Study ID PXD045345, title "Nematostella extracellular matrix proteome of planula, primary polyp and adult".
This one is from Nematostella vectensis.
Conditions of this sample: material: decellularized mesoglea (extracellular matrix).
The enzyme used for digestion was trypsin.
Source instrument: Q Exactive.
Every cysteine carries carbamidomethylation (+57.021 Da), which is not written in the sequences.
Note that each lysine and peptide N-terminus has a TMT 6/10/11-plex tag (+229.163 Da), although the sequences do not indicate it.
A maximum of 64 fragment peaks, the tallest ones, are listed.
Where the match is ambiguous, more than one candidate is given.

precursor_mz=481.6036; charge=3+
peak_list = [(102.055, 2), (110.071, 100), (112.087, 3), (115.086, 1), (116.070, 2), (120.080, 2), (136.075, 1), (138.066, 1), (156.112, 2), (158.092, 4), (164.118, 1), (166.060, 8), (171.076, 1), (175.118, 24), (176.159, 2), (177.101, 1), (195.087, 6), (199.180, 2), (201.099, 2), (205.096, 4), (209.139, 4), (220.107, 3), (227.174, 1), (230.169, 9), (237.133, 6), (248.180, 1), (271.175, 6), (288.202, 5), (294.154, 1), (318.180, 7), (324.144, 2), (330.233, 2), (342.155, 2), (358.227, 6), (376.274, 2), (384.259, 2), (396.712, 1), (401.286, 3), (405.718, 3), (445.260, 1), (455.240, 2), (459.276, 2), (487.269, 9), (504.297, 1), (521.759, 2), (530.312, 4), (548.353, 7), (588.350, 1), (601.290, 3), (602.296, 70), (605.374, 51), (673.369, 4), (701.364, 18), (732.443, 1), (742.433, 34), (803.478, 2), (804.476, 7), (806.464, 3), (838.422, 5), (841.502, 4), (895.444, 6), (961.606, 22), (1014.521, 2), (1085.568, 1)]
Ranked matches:
* QEDVHGFLLR (0.99)
PTMs: only the fixed ones | Formula: C62[13C]4H104N17[15N]O18 | Mass error: +0.6 ppm | Bond coverage: 9 of 9
Marked peaks: 110.071 is Imm-H; 602.296 is b3; 605.374 is y5; 742.433 is y6; 175.118 is y1; 701.364 is b4; 230.169 is tag ion; 487.269 is b2; 548.353 is y4; 318.180 is internal-GFL; 195.087 is internal-HG; 237.133 is internal-VH; 271.175 is y2-NH3; 895.444 is b6; 358.227 is b1; 838.422 is b5; 288.202 is y2; 205.096 is internal-GF; 158.092 is y1-NH3; 841.502 is y7; 673.369 is a4; 209.139 is internal-VH-CO; 401.286 is y3; 112.087 is Imm-R-NH3; 120.080 is Imm-F; 521.759 is b7++; 384.259 is y3-NH3; 330.233 is a1; 102.055 is Imm-E; 342.155 is internal-HGF; 455.240 is internal-HGFL; 199.180 is internal-LL-CO; 459.276 is a2; 1085.568 is y9; 177.101 is internal-GF-CO; 294.154 is internal-VHG; 588.350 is y5-NH3; 227.174 is internal-LL